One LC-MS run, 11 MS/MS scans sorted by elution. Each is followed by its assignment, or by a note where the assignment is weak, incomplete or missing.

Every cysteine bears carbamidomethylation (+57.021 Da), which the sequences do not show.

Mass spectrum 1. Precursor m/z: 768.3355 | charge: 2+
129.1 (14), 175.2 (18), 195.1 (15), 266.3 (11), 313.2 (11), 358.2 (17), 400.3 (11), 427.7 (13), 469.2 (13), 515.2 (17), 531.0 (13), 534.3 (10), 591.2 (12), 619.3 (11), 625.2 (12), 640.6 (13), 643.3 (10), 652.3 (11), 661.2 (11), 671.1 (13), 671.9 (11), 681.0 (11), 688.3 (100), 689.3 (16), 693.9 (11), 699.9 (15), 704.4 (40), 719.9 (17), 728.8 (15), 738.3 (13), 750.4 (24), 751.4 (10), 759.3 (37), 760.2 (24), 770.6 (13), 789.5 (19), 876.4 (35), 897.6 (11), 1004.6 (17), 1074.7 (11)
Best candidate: QN(+0.98)SNSQSTPGSSGQR [60%]; QNSN(+0.98)SQSTPGSSGQR [35%]
Peak labels (best match):
* 175.2 = y1
* 534.3 = y5
* 591.2 = y6
* 688.3 = y7
* 789.5 = y8
* 876.4 = y9
* 1004.6 = y10
* 704.4 = y14^2
* 313.2 = b3-H2O
* 515.2 = b5-NH3
* 643.3 = b6-NH3
* 759.3 = parent-H2O^2
* 689.3 = y7 iso1

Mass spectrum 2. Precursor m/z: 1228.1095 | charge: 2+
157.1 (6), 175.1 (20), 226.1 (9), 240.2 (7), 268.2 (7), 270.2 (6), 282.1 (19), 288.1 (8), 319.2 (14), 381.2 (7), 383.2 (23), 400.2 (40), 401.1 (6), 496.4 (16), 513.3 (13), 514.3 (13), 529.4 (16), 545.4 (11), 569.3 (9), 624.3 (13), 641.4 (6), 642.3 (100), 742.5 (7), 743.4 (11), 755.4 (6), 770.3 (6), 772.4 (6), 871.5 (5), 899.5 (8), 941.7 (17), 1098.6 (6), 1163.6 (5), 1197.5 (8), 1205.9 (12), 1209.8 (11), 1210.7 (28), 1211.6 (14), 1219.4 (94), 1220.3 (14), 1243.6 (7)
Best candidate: RQVEKEETNEIQVVNEEPQR selected as M+1 [98%]
Mods: none | Share of listed intensity explained: 36% | Bond coverage: 10 of 19 | Organism: Homo sapiens | Order taken from the database: R1-E4, T8-E10, Q12-V14, N15-E16, P18-Q19
Peak labels:
* 175.1 = y1
* 400.2 = y3
* 529.4 = y4
* 772.4 = y6
* 1098.6 = y9
* 1211.6 = y10
* 513.3 = b4
* 641.4 = b5
* 770.3 = b6
* 899.5 = b7
* 1243.6 = b10
* 157.1 = y1-H2O
* 383.2 = y3-NH3
* 755.4 = y6-NH3
* 268.2 = b2-NH3
* 496.4 = b4-NH3
* 624.3 = b5-NH3
* 742.5 = a6
* 401.1 = y3 iso1

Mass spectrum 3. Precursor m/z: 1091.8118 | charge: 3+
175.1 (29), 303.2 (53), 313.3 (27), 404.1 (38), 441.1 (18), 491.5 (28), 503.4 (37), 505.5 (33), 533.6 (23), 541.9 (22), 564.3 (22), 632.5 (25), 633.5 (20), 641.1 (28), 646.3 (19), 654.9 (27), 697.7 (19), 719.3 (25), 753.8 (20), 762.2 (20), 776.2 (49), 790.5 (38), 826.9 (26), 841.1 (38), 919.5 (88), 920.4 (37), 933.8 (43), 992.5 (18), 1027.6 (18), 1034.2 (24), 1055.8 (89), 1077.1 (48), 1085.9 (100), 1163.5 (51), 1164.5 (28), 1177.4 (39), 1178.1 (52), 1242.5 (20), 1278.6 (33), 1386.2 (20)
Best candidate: none found

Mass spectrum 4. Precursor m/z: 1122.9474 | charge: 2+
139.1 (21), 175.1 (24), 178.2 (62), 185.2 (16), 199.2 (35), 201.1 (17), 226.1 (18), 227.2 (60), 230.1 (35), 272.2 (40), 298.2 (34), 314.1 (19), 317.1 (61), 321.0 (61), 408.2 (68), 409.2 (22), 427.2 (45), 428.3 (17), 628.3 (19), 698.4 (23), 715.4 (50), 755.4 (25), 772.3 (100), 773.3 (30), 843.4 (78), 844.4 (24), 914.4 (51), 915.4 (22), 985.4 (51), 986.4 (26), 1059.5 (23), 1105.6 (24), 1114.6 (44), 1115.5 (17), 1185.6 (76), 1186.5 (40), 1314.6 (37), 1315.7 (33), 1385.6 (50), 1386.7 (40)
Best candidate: CCSPEPEAEAEAAAGPGPCER [99%]
Mods: only the fixed ones | Mass error: -3.5 ppm | Share of listed intensity explained: 59% | Bond coverage: 11 of 20 | Organism: Homo sapiens | Order taken from the database: P4-E7, A10-E11, P16-E20
Peak labels:
* 175.1 = y1
* 715.4 = y6
* 772.3 = y7
* 843.4 = y8
* 914.4 = y9
* 985.4 = y10
* 1185.6 = y12
* 1314.6 = y13
* 1385.6 = y14
* 321.0 = b2
* 408.2 = b3
* 698.4 = y6-NH3
* 409.2 = b3 iso1
* 773.3 = y7 iso1
* 844.4 = y8 iso1
* 915.4 = y9 iso1
* 986.4 = y10 iso1
* 1186.5 = y12 iso1
* 1315.7 = y13 iso1
* 1386.7 = y14 iso1

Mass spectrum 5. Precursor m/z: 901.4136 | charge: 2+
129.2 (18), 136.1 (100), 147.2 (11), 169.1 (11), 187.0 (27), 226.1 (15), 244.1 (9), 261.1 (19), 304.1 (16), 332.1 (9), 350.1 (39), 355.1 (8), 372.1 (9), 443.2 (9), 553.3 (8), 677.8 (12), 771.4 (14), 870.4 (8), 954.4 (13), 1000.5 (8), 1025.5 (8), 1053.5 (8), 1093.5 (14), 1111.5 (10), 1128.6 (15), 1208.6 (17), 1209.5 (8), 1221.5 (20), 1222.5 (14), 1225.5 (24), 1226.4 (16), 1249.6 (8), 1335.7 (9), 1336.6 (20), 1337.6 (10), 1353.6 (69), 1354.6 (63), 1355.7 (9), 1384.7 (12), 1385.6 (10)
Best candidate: EGYVPQEEVPVYENK + a sodium ion in place of a proton (+21.982 Da) (site open) [90%]
Organism: Homo sapiens
Peak labels:
* 147.2 = y1
* 261.1 = y2
* 553.3 = y4
* 1128.6 = y9
* 1353.6 = y11
* 187.0 = b2
* 350.1 = b3
* 954.4 = b8
* 1053.5 = b9
* 1249.6 = b11
* 129.2 = y1-H2O
* 244.1 = y2-NH3
* 372.1 = y3-H2O
* 1111.5 = y9-NH3
* 1335.7 = y11-H2O
* 1336.6 = y11-NH3
* 169.1 = b2-H2O
* 332.1 = b3-H2O
* 1025.5 = a9
* 1221.5 = a11
* 136.1 = immonium Y
* 1337.6 = y11-NH3 iso1
* 1354.6 = y11 iso1

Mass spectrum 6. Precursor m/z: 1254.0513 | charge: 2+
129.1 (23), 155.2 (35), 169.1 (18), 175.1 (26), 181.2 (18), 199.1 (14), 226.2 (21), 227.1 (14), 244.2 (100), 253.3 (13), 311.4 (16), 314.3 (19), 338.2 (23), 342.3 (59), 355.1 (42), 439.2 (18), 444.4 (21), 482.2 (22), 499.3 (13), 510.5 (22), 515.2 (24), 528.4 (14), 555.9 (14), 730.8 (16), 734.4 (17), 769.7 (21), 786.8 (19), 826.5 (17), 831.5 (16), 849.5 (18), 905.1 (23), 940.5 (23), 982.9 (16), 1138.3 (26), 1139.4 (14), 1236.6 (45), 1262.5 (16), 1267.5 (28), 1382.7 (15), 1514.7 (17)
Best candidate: KAAAPAPEEEMDECEQALAAEPK plus a sodium ion in place of a proton (+21.982 Da), site not determined [90%]
Organism: Homo sapiens
Peak labels:
* 244.2 = y2
* 444.4 = y4
* 515.2 = y5
* 1138.3 = y10
* 1267.5 = y11
* 1382.7 = y12
* 342.3 = b4
* 439.2 = b5
* 510.5 = b6
* 905.1 = b16^2
* 940.5 = b17^2
* 129.1 = y1-H2O
* 226.2 = y2-H2O
* 355.1 = y3-H2O
* 253.3 = b3-H2O
* 314.3 = a4
* 482.2 = a6
* 1139.4 = y10 iso1

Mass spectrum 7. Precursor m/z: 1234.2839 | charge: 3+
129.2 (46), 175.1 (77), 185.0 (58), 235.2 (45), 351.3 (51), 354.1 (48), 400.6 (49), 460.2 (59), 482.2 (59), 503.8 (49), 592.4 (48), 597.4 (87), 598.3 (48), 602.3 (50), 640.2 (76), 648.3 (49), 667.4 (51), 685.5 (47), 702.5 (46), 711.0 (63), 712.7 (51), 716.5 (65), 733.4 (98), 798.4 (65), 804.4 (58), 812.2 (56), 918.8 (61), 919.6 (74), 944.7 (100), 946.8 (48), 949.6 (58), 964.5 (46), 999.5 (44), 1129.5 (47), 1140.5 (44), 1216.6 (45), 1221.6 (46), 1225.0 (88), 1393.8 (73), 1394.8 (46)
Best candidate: GNTPLHLACEQGCLASVGVLTQSCTTPHLHSILK selected as M+1 [90%]
Mods: only the fixed ones | Share of listed intensity explained: 31% | Bond coverage: 9 of 33 | Organism: Homo sapiens | Order taken from the database: G1-L7, E10-Q11, G12-V17, G18-Q22, S23-T26, P27-L29, S31-K34
Peak labels:
* 460.2 = y4
* 597.4 = y5
* 944.7 = y8
* 1393.8 = y12
* 946.8 = y17^2
* 733.4 = b7
* 804.4 = b8
* 964.5 = b9
* 1221.6 = b11
* 129.2 = y1-H2O
* 1394.8 = y12 iso1

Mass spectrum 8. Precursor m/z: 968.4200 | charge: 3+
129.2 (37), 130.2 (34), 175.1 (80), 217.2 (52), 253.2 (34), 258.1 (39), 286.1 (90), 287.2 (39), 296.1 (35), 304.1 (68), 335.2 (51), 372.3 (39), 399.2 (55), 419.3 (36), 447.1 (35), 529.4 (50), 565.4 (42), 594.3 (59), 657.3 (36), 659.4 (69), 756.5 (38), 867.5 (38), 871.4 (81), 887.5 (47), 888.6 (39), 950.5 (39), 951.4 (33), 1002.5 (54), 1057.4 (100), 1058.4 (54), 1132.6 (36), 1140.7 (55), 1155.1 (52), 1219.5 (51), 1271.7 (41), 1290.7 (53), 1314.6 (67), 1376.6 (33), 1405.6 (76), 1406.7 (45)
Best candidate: LREEEVDADAADAAAAEEEDGEFLGMK with a sodium ion in place of a proton (+21.982 Da); the site is not settled [40%]
Peak labels:
* 335.2 = y3
* 1376.6 = y12
* 399.2 = b3
* 657.3 = b5
* 756.5 = b6
* 871.4 = b7
* 1057.4 = b9
* 529.4 = b9^2
* 1314.6 = b12
* 1155.1 = b22^2
* 129.2 = y1-H2O
* 1058.4 = b9 iso1

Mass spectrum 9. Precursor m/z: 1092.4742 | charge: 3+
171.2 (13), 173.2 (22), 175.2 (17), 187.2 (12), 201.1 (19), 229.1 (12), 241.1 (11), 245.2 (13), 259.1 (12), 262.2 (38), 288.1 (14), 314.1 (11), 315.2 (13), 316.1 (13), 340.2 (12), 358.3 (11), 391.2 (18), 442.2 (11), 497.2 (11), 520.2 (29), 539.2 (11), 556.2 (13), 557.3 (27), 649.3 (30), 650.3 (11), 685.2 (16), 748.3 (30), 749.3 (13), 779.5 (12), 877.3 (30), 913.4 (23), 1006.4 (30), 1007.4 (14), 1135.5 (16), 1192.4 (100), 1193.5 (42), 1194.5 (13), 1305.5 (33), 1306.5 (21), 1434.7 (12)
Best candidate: SISGSTYTPSEAGNELDMELGEEEVEEESR selected as M+1 [90%]
Mods: none | Share of listed intensity explained: 68% | Bond coverage: 14 of 29 | Organism: Homo sapiens | Order taken from the database: S1-I2, G4-M18
Peak labels:
* 175.2 = y1
* 262.2 = y2
* 391.2 = y3
* 520.2 = y4
* 649.3 = y5
* 748.3 = y6
* 877.3 = y7
* 1006.4 = y8
* 1135.5 = y9
* 1192.4 = y10
* 1305.5 = y11
* 1434.7 = y12
* 201.1 = b2
* 288.1 = b3
* 245.2 = y2-NH3
* 173.2 = a2 or b4^2
* 650.3 = y5 iso1
* 749.3 = y6 iso1
* 1007.4 = y8 iso1
* 1193.5 = y10 iso1
* 1306.5 = y11 iso1

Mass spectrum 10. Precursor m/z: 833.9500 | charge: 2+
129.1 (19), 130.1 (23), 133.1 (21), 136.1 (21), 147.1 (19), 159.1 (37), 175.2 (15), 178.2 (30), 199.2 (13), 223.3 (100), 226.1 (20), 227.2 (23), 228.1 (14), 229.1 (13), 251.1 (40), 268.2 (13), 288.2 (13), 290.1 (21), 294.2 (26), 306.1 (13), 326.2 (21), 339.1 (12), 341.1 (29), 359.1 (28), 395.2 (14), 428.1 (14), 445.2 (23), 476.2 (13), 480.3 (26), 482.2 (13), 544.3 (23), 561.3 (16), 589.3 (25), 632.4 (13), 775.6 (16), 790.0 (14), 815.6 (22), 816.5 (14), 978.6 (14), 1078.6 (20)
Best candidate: HIGPAIPEVSSVWFK [99%]
Mods: none | Mass error: -1.5 ppm | Share of listed intensity explained: 49% | Bond coverage: 7 of 14 | Order taken from the database: H1-I2, G3-A5, P7-E8, V9-V12
Peak labels:
* 147.1 = y1
* 294.2 = y2
* 480.3 = y3
* 1078.6 = y9
* 251.1 = b2
* 476.2 = b5
* 589.3 = b6
* 815.6 = b8
* 129.1 = y1-H2O
* 130.1 = y1-NH3
* 290.1 = b3-H2O
* 223.3 = a2
* 561.3 = a6 or y4-H2O
* 159.1 = immonium W
* 816.5 = b8 iso1

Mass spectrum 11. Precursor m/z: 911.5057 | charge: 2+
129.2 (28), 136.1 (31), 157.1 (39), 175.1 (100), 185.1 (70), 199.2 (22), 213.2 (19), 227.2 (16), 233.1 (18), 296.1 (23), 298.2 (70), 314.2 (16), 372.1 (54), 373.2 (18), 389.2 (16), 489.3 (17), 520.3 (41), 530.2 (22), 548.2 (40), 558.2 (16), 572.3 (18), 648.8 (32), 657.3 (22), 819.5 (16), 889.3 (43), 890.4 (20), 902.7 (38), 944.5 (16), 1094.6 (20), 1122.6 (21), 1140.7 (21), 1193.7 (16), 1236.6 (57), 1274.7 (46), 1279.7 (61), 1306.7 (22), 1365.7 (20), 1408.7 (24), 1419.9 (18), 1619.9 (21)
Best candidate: ALLVEPVINSYLLAER plus a sodium ion in place of a proton (+21.982 Da), site not determined [40%]
Peak labels:
* 175.1 = y1
* 1274.7 = y11
* 819.5 = y14^2
* 185.1 = b2
* 298.2 = b3
* 548.2 = b5
* 1408.7 = y12-NH3
* 530.2 = b5-H2O
* 520.3 = a5
* 1193.7 = a11
* 1306.7 = a12
* 1419.9 = a13
* 157.1 = a2 or y1-H2O
* 1619.9 = y14-H2O or a15
* 902.7 = parent-H2O^2
* 136.1 = immonium Y

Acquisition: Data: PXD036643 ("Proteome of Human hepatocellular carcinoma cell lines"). Sample source (organism): Homo sapiens. Recorded for this sample: run type: fraction series; strain: HCCLM3; material: cultured cells; health: hepatocellular carcinoma; medium: DMEM with 10% fetal bovine serum; extract: whole-cell lysate tryptic peptides, high-pH reversed-phase fractionated; fraction: 1. enzyme=trypsin. The instrument was Q Exactive HF, and the fragmentation method was HCD. MS2 resolution: low (0.5 m/z tolerance).